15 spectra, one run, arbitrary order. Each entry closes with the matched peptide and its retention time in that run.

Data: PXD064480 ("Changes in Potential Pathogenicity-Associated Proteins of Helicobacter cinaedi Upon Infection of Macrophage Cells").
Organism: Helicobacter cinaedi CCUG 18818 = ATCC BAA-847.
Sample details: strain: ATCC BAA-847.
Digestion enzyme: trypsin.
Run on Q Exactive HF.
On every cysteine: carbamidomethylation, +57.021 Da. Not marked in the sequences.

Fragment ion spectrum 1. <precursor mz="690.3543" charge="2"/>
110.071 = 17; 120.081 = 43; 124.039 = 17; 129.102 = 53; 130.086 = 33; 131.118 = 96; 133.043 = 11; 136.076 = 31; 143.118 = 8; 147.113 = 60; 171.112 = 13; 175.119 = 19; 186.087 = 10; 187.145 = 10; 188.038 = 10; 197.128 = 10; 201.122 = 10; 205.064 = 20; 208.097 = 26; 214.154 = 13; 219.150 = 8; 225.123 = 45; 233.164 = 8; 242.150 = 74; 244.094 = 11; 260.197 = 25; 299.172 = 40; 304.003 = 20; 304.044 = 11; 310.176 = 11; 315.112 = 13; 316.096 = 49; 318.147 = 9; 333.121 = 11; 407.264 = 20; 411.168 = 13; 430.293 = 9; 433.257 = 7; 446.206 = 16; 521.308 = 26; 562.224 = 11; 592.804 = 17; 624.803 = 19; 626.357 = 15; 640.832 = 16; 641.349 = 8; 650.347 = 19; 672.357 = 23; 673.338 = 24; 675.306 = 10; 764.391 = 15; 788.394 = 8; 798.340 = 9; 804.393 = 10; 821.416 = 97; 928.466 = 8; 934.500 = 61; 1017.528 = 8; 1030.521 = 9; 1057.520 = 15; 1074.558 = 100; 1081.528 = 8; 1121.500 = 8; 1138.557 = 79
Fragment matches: 147.113 is y1, 260.197 is y2, 407.264 is y3, 521.308 is y4, 650.347 is y5, 764.391 is y6, 821.416 is y7, 934.500 is y8, 1081.528 is y9, 1138.557 is y10, 242.150 is b2, 299.172 is b3, 446.206 is b4, 129.102 is y1-H2O, 130.086 is y1-NH3, 804.393 is y7-NH3, 1074.558 is y10-CH4SO, 624.803 is y11-H2O 2+, 225.123 is b2-NH3, 214.154 is a2, 143.118 is internal LG-CO, 171.112 is internal LG, 186.087 is internal QG, 205.064 is internal GM[Oxidation], 244.094 is internal NE, 318.147 is internal GM[Oxidation]L, 333.121 is internal QGM[Oxidation], 120.081 is Imm-F
Ranking: {"LQGM[Oxidation]LGNENFIK": "99%"}
RT: 72.7 min

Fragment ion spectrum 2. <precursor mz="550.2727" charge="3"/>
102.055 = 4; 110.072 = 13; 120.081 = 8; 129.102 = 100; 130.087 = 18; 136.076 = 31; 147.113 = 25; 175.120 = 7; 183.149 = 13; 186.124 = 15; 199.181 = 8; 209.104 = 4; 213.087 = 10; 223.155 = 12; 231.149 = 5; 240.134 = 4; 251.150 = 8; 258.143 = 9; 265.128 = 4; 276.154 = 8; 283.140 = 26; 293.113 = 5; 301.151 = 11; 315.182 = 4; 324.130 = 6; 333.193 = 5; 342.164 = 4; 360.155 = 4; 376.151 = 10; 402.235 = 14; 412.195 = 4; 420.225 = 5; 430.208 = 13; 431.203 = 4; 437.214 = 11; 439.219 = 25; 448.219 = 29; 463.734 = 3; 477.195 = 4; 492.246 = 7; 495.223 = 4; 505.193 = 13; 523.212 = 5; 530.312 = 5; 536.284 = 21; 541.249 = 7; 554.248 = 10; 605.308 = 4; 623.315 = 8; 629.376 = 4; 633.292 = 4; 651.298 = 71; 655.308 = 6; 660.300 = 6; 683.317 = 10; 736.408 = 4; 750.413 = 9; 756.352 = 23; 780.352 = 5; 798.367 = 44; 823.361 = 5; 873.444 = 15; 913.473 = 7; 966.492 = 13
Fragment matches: 175.120 is y1, 655.308 is y5, 756.352 is y6, 966.492 is y8, 209.104 is b2, 324.130 is b3, 437.214 is b4, 536.284 is b5, 683.317 is b6, 342.164 is b6 2+, 102.055 is Imm-E, 110.072 is Imm-H, 136.076 is Imm-Y
Ranking: {"HADIVM[Oxidation]PITTSYER": "99%"}
RT: 63.3 min

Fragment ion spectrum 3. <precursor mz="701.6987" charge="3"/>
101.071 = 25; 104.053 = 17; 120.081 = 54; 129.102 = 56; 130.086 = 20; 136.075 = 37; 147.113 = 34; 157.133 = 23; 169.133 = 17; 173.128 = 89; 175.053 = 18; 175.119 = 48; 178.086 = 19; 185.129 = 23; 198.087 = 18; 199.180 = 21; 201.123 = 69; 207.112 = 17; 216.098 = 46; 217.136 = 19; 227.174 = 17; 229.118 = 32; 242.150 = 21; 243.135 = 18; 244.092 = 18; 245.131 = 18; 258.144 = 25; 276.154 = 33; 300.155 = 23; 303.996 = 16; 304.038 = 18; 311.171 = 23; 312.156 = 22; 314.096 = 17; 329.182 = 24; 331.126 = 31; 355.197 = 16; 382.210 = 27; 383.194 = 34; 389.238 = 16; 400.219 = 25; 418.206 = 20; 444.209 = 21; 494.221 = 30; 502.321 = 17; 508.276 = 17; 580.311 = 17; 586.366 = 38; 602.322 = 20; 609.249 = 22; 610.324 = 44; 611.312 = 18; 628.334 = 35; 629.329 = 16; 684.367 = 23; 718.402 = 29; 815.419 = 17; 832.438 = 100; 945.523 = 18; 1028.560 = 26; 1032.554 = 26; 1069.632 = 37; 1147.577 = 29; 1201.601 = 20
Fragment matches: 147.113 is y1, 276.154 is y2, 389.238 is y3, 502.321 is y4, 718.402 is y6, 832.438 is y7, 945.523 is y8, 1032.554 is y9, 1147.577 is y10, 216.098 is b2, 329.182 is b3, 400.219 is b4, 628.334 is b6, 129.102 is y1-H2O, 130.086 is y1-NH3, 258.144 is y2-H2O, 815.419 is y7-NH3, 508.276 is y9-NH3 2+, 629.329 is y11-H2O 2+, 198.087 is b2-H2O, 311.171 is b3-H2O, 312.156 is b3-NH3, 382.210 is b4-H2O, 383.194 is b4-NH3, 610.324 is b6-H2O, 611.312 is b6-NH3, 101.071 is a1, 157.133 is internal LA-CO, 173.128 is internal SL-CO, 185.129 is internal LA, 199.180 is internal LL-CO, 201.123 is internal SL, 227.174 is internal LL, 229.118 is internal ID, 243.135 is internal LE, 244.092 is internal QD, 300.155 is internal AID, 331.126 is internal SQD, 444.209 is internal DLSQ
Ranking: {"QSLAIDLSQDSLNTDLLEK": "99%"}
RT: 115.0 min

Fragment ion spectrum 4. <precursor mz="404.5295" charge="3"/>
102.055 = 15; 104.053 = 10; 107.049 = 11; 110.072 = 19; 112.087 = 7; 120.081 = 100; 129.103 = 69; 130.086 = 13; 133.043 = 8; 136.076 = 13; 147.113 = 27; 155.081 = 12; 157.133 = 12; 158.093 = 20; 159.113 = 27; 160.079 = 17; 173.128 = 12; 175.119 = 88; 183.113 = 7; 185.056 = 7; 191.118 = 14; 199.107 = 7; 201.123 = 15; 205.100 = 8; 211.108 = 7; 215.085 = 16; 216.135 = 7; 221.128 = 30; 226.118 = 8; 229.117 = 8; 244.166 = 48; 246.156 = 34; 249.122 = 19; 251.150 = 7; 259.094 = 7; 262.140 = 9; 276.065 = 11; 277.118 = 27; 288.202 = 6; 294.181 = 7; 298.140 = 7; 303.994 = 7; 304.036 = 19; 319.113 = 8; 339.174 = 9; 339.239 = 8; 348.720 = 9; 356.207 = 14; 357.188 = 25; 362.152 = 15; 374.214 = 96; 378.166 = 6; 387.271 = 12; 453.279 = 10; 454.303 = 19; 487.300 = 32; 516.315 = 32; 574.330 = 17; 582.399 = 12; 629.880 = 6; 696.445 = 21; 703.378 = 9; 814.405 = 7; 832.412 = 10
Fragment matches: 175.119 is y1, 246.156 is y2, 374.214 is y3, 487.300 is y4, 574.330 is y5, 703.378 is y6, 832.412 is y7, 158.093 is y1-NH3, 356.207 is y3-H2O, 357.188 is y3-NH3, 814.405 is y7-H2O, 215.085 is b2-H2O, 362.152 is b3-H2O, 205.100 is a2, 173.128 is internal SL-CO, 183.113 is internal SL-H2O, 201.123 is internal SL, 221.128 is internal TF-CO, 249.122 is internal TF, 259.094 is internal EE, 277.118 is internal FE, 378.166 is internal TFE, 102.055 is Imm-E, 104.053 is Imm-M, 112.087 is Imm-R-NH3, 120.081 is Imm-F
Ranking: {"MTFEESLQAR": "99%"}
RT: 69.9 min

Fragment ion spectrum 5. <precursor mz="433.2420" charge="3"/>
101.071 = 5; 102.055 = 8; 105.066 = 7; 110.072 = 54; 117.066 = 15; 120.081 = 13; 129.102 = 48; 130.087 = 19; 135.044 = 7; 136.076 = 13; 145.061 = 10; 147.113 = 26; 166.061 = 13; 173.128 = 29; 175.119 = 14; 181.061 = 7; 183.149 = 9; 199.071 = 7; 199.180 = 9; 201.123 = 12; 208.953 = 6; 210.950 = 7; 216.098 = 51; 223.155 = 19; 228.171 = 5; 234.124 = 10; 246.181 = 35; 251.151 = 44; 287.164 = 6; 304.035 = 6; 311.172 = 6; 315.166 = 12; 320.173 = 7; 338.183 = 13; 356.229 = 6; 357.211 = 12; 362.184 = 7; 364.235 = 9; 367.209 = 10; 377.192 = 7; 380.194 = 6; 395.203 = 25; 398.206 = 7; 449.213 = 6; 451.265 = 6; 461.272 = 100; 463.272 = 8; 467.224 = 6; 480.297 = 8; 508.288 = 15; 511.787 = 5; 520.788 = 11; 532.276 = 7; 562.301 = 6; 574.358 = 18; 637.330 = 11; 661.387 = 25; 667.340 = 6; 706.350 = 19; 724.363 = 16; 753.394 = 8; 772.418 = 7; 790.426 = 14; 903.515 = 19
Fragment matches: 147.113 is y1, 246.181 is y2, 461.272 is y4, 574.358 is y5, 661.387 is y6, 790.426 is y7, 903.515 is y8, 520.788 is y9 2+, 145.061 is b2, 395.203 is b4, 508.288 is b5, 637.330 is b6, 724.363 is b7, 129.102 is y1-H2O, 130.087 is y1-NH3, 228.171 is y2-H2O, 356.229 is y3-H2O, 357.211 is y3-NH3, 772.418 is y7-H2O, 511.787 is y9-H2O 2+, 377.192 is b4-H2O, 706.350 is b7-H2O, 117.066 is a2, 367.209 is a4, 173.128 is internal SI-CO, 201.123 is internal SI, 216.098 is internal SQ, 223.155 is internal IH-CO, 251.151 is internal IH, 315.166 is internal SQV, 320.173 is internal SIH-H2O, 338.183 is internal SIH, 362.184 is internal HLE-H2O, 364.235 is internal IHL, 380.194 is internal HLE, 451.265 is internal SIHL, 467.224 is internal HLES, 101.071 is Imm-Q, 102.055 is Imm-E, 110.072 is Imm-H
Ranking: {"GSIHLESLSQVK": "99%"}
RT: 60.2 min

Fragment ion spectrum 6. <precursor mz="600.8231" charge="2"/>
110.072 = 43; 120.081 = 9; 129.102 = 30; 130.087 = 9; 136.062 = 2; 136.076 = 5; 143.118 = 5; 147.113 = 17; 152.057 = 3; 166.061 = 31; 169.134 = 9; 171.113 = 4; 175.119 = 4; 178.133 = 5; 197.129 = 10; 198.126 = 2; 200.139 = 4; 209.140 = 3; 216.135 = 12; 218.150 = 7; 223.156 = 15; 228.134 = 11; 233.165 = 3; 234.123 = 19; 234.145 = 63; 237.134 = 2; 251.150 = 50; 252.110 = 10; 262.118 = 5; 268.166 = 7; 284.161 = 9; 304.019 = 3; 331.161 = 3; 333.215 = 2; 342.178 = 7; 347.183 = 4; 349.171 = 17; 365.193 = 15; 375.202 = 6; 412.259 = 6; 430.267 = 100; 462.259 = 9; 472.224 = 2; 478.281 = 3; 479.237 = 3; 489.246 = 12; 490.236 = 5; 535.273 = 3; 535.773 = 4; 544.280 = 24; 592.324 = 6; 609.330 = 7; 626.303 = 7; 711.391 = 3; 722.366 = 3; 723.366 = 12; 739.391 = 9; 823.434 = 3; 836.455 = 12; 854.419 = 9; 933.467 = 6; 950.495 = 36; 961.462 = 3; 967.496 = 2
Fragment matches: 147.113 is y1, 234.145 is y2, 349.171 is y3, 462.259 is y4, 609.330 is y5, 723.366 is y6, 836.455 is y7, 950.495 is y8, 544.280 is y9 2+, 251.150 is b2, 365.193 is b3, 478.281 is b4, 592.324 is b5, 739.391 is b6, 967.496 is b8, 129.102 is y1-H2O, 130.087 is y1-NH3, 216.135 is y2-H2O, 331.161 is y3-H2O, 933.467 is y8-NH3, 535.273 is y9-H2O 2+, 535.773 is y9-NH3 2+, 347.183 is b3-H2O, 722.366 is b6-NH3, 223.156 is a2, 711.391 is a6, 200.139 is internal NL-CO, 228.134 is internal NL, 234.123 is internal NF-CO, 252.110 is internal HN, 262.118 is internal NF, 342.178 is internal NLN, 375.202 is internal LNF, 479.237 is internal HNLN, 489.246 is internal NLNF, 110.072 is Imm-H, 120.081 is Imm-F
Ranking: {"IHNLNFIDSK": "99%"}
RT: 59.0 min

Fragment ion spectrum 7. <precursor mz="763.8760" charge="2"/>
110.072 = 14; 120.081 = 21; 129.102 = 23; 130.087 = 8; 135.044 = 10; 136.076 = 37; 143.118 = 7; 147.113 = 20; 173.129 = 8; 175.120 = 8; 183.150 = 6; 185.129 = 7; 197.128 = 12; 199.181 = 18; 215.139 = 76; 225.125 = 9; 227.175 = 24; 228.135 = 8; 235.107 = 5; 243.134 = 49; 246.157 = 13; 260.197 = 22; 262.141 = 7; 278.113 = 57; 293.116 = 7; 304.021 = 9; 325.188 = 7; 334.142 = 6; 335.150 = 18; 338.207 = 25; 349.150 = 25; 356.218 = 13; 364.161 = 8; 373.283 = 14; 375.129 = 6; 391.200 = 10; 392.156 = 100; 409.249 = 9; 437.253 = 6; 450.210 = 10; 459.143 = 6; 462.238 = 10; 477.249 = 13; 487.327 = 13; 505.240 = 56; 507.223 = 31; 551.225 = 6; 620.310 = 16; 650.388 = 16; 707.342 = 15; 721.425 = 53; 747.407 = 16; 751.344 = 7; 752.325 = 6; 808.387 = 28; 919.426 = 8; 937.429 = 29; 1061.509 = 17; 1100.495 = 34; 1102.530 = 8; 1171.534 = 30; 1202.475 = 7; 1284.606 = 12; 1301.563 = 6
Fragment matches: 147.113 is y1, 262.141 is y2, 507.223 is y5, 620.310 is y6, 707.342 is y7, 808.387 is y8, 937.429 is y9, 1100.495 is y10, 1171.534 is y11, 1284.606 is y12, 243.134 is b2, 356.218 is b3, 129.102 is y1-H2O, 130.087 is y1-NH3, 919.426 is y9-H2O, 225.125 is b2-H2O, 338.207 is b3-H2O, 409.249 is b4-H2O, 215.139 is a2, 228.135 is internal LGG, 136.076 is Imm-Y
Ranking: {"EILAYETSLGGMDK": "99%"}
RT: 92.9 min

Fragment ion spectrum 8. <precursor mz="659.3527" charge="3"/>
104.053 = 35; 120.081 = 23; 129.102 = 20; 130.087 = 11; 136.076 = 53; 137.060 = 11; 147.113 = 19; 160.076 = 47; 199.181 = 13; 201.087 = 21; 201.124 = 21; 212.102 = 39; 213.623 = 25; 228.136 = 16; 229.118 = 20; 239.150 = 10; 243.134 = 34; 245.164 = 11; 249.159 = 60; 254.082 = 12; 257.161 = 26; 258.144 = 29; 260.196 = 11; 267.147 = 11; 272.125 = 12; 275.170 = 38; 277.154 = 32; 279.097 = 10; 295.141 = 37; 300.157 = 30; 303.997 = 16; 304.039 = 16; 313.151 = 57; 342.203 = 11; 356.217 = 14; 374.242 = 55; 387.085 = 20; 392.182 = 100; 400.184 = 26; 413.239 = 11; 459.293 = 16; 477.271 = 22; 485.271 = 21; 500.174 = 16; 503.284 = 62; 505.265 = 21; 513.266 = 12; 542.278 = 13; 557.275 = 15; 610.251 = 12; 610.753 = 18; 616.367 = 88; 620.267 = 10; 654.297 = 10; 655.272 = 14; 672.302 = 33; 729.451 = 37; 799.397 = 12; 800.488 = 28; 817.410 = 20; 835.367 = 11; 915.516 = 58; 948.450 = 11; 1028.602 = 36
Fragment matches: 147.113 is y1, 275.170 is y2, 374.242 is y3, 503.284 is y4, 616.367 is y5, 729.451 is y6, 800.488 is y7, 915.516 is y8, 1028.602 is y9, 277.154 is b2, 392.182 is b3, 505.265 is b4, 817.410 is b7, 948.450 is b8, 129.102 is y1-H2O, 130.087 is y1-NH3, 257.161 is y2-H2O, 258.144 is y2-NH3, 485.271 is y4-H2O, 799.397 is b7-H2O, 249.159 is a2, 477.271 is a4, 201.124 is internal DI-CO, 212.102 is internal PN, 228.136 is internal VQ, 229.118 is internal DI, 243.134 is internal IE, 279.097 is internal YD, 295.141 is internal PNT-H2O, 300.157 is internal LDA, 313.151 is internal PNT, 342.203 is internal IEV, 356.217 is internal IIE, 413.239 is internal LDAI, 557.275 is internal PNTML, 672.302 is internal PNTMLD, 104.053 is Imm-M, 136.076 is Imm-Y
Ranking: {"LYDIPNTMLDAIIEVQK": "99%"}
RT: 123.2 min

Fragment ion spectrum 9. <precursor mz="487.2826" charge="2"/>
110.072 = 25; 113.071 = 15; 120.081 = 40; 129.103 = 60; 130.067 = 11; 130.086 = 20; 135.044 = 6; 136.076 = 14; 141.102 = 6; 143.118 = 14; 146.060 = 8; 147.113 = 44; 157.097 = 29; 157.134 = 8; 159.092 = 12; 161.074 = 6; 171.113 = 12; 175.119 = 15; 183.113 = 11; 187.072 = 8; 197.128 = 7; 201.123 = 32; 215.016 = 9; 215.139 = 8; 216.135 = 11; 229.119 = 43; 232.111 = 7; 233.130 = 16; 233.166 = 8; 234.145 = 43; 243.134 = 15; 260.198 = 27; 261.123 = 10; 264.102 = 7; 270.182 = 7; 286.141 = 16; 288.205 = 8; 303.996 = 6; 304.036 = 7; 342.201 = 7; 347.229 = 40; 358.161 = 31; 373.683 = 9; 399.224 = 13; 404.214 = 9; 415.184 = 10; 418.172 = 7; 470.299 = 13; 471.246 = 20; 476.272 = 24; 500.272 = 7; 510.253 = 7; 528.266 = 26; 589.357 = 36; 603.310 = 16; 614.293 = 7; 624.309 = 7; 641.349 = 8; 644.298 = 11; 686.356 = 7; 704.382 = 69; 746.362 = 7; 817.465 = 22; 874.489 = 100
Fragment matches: 147.113 is y1, 234.145 is y2, 347.229 is y3, 476.272 is y4, 589.357 is y5, 704.382 is y6, 817.465 is y7, 874.489 is y8, 157.097 is b2, 270.182 is b3, 130.086 is y1-NH3, 216.135 is y2-H2O, 129.103 is a2, 143.118 is internal GL-CO, 171.113 is internal GL, 183.113 is internal IS-H2O, 201.123 is internal IS, 215.139 is internal LE-CO, 229.119 is internal LD, 243.134 is internal LE, 286.141 is internal GLD, 342.201 is internal LDL, 358.161 is internal DLE, 399.224 is internal GLDL, 471.246 is internal LDLE
Ranking: {"VGLDLEISK": "99%"}
RT: 81.4 min

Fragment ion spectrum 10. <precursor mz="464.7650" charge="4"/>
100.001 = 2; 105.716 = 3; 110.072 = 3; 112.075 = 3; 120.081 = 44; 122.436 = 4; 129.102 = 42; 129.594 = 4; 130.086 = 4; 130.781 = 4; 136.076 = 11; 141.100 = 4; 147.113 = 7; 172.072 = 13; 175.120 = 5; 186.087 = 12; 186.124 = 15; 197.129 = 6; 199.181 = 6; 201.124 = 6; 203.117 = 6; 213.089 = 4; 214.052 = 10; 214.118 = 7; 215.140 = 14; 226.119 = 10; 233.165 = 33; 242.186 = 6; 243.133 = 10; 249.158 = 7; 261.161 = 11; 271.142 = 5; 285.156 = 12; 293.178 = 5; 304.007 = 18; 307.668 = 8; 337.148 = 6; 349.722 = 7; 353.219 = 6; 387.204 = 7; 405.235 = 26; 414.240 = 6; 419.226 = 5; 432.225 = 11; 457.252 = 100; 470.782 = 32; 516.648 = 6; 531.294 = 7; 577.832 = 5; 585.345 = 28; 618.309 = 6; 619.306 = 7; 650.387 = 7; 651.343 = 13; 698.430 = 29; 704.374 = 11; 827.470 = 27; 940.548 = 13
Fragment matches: 175.120 is y1, 457.252 is y4, 585.345 is y5, 293.178 is y5 2+, 698.430 is y6, 349.722 is y6 2+, 827.470 is y7, 414.240 is y7 2+, 940.548 is y8, 470.782 is y8 2+, 261.161 is b2, 432.225 is b4, 531.294 is b5, 405.235 is y7-H2O 2+, 233.165 is a2, 172.072 is internal GN, 186.087 is internal AN, 186.124 is internal NV-CO, 201.124 is internal VT, 214.118 is internal NV, 215.140 is internal LE-CO, 226.119 is internal PQ, 242.186 is internal IK, 243.133 is internal LE, 271.142 is internal GNV, 285.156 is internal IGN, 120.081 is Imm-F
Ranking: {"FIGNVTANVLEIKPQGR": "99%"}
RT: 94.5 min

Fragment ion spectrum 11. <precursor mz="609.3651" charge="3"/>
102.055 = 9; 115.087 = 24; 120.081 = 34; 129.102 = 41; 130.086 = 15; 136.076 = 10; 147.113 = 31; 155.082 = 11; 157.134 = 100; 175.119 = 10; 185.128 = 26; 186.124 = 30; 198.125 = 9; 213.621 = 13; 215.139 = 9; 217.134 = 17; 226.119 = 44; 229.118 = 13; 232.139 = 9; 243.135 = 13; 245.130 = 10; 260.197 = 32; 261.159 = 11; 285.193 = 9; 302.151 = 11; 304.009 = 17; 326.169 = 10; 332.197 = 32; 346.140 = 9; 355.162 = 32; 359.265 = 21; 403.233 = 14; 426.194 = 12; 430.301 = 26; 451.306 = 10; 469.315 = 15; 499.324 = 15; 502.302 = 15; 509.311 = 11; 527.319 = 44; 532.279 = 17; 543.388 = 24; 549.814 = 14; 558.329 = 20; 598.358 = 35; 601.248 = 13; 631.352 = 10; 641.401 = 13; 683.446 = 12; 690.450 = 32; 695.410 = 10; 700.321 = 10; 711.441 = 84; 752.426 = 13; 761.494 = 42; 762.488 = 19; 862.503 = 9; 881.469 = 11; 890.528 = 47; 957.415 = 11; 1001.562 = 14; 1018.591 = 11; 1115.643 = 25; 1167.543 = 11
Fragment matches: 147.113 is y1, 260.197 is y2, 359.265 is y3, 430.301 is y4, 543.388 is y5, 690.450 is y6, 761.494 is y7, 890.528 is y8, 1018.591 is y9, 1115.643 is y10, 558.329 is y10 2+, 185.128 is b2, 469.315 is b5, 598.358 is b6, 711.441 is b7, 129.102 is y1-H2O, 130.086 is y1-NH3, 1001.562 is y9-NH3, 549.814 is y10-NH3 2+, 451.306 is b5-H2O, 157.134 is a2, 683.446 is a7, 186.124 is internal GK, 198.125 is internal PQ-CO, 215.139 is internal EL-CO, 226.119 is internal PQ, 229.118 is internal VE, 243.135 is internal EL, 261.159 is internal FL, 285.193 is internal GKV, 332.197 is internal AFL, 355.162 is internal PQE, 403.233 is internal AFLA, 102.055 is Imm-E, 120.081 is Imm-F
Ranking: {"AIGKVELPQEAFLAVLK": "99%"}
RT: 115.0 min

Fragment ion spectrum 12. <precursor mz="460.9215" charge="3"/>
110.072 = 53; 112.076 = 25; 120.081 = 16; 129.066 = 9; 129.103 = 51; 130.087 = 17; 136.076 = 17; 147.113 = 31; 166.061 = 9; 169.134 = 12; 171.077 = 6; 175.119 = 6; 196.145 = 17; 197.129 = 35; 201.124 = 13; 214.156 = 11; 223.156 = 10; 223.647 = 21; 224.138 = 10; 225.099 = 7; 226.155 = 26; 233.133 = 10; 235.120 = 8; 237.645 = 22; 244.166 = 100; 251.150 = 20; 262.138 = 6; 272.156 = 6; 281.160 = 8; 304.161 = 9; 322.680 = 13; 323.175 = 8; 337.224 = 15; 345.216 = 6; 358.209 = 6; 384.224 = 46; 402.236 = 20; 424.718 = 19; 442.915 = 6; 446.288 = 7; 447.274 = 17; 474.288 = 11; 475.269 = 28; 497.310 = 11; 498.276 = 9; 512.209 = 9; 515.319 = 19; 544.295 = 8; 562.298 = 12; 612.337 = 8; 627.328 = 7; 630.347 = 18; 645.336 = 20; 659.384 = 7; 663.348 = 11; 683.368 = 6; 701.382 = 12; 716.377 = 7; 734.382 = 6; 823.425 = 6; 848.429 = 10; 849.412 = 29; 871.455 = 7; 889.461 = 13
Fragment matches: 147.113 is y1, 244.166 is y2, 345.216 is y3, 402.236 is y4, 515.319 is y5, 630.347 is y6, 701.382 is y7, 889.461 is y9, 129.103 is y1-H2O, 130.087 is y1-NH3, 226.155 is y2-H2O, 384.224 is y4-H2O, 497.310 is y5-H2O, 612.337 is y6-H2O, 683.368 is y7-H2O, 871.455 is y9-H2O, 224.138 is b2-H2O, 337.224 is b3-H2O, 474.288 is b4-H2O, 475.269 is b4-NH3, 237.645 is b4-H2O 2+, 562.298 is b5-NH3, 281.160 is b5-H2O 2+, 663.348 is b6-NH3, 734.382 is b7-NH3, 848.429 is b8-H2O, 849.412 is b8-NH3, 424.718 is b8-H2O 2+, 214.156 is a2, 223.156 is internal LH-CO, 225.099 is internal HS, 251.150 is internal LH, 110.072 is Imm-H
Ranking: {"QILHSTADLGTPK": "99%"}
RT: 48.9 min

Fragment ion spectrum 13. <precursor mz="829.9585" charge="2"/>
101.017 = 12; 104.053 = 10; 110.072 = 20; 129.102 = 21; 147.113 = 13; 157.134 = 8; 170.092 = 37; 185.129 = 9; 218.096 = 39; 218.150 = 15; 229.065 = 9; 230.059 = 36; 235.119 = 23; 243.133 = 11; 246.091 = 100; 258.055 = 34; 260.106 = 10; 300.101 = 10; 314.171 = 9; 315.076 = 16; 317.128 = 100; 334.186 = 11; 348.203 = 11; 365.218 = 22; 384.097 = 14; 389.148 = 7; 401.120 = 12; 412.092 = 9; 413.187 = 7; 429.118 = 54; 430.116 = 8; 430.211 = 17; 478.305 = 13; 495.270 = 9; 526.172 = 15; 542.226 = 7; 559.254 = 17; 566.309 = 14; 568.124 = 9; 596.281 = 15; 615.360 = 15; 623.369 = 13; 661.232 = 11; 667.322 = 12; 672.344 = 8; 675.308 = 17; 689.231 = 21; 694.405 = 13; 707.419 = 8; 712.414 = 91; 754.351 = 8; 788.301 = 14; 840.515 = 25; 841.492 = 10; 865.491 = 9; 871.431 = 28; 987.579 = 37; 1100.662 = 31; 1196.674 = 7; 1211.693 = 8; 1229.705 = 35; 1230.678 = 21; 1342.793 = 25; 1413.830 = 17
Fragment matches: 147.113 is y1, 218.150 is y2, 365.218 is y3, 478.305 is y4, 615.360 is y5, 712.414 is y6, 840.515 is y7, 987.579 is y8, 1100.662 is y9, 1229.705 is y10, 1342.793 is y11, 1413.830 is y12, 707.419 is y12 2+, 246.091 is b2, 317.128 is b3, 430.211 is b4, 559.254 is b5, 672.344 is b6, 129.102 is y1-H2O, 1211.693 is y10-H2O, 229.065 is b2-NH3, 300.101 is b3-NH3, 413.187 is b4-NH3, 542.226 is b5-NH3, 218.096 is a2, 157.134 is internal AL-CO, 185.129 is internal AL, 235.119 is internal PH, 243.133 is internal LE, 314.171 is internal ALE, 348.203 is internal PHL, 495.270 is internal PHLF, 566.309 is internal PHLFA, 104.053 is Imm-M, 110.072 is Imm-H
Ranking: {"NMALELFKPHLFAK": "99%"}
RT: 102.8 min

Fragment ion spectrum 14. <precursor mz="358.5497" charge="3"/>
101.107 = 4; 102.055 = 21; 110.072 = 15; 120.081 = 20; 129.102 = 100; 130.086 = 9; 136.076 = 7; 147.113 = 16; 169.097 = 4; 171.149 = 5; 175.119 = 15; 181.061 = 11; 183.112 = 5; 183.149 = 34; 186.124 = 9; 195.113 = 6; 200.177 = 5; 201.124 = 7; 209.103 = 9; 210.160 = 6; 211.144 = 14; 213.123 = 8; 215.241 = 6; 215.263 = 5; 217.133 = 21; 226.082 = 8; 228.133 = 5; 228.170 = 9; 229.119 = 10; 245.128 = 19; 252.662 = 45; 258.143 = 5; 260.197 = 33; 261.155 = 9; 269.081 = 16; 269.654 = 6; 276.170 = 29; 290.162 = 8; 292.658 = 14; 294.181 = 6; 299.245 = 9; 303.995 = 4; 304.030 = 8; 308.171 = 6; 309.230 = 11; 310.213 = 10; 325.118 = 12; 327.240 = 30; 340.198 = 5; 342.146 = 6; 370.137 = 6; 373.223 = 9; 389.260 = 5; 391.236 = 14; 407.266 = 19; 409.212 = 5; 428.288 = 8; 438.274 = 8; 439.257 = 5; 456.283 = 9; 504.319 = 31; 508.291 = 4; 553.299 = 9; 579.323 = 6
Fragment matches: 260.197 is y2, 407.266 is y3, 504.319 is y4, 252.662 is y4 2+, 228.170 is b2, 327.240 is b3, 456.283 is b4, 210.160 is b2-H2O, 211.144 is b2-NH3, 309.230 is b3-H2O, 310.213 is b3-NH3, 438.274 is b4-H2O, 439.257 is b4-NH3, 553.299 is b5-NH3, 101.107 is a1, 200.177 is a2, 299.245 is a3, 428.288 is a4, 373.223 is internal PFK, 102.055 is Imm-E, 120.081 is Imm-F
Ranking: {"KVVENPFKI": "99%"}
RT: 66.2 min

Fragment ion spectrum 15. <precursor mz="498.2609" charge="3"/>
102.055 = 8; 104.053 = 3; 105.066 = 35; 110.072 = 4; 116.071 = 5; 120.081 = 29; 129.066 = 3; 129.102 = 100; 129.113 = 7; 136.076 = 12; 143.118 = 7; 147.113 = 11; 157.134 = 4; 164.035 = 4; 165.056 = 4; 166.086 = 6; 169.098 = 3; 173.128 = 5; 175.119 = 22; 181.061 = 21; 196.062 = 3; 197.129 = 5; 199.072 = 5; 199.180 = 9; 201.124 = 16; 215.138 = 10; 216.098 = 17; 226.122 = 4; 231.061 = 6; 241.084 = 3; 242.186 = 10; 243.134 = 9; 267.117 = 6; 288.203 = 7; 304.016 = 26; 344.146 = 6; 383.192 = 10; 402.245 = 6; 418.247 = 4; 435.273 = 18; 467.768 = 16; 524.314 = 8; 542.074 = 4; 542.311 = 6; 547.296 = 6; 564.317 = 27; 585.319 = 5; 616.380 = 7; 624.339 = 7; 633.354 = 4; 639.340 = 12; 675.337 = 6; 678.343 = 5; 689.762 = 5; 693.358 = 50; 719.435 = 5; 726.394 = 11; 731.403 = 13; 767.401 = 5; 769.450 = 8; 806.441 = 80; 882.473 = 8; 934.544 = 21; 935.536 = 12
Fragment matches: 175.119 is y1, 288.203 is y2, 435.273 is y3, 564.317 is y4, 693.358 is y5, 806.441 is y6, 934.544 is y7, 467.768 is y7 2+, 524.314 is y8 2+, 639.340 is y10 2+, 216.098 is b2, 418.247 is y3-NH3, 199.072 is b2-NH3, 215.138 is internal LE-CO, 231.061 is internal DD, 242.186 is internal LK, 243.134 is internal LE, 344.146 is internal DDL, 102.055 is Imm-E, 120.081 is Imm-F, 129.113 is Imm-R
Ranking: {"SQDDLKLEEFLR": "99%"}
RT: 95.8 min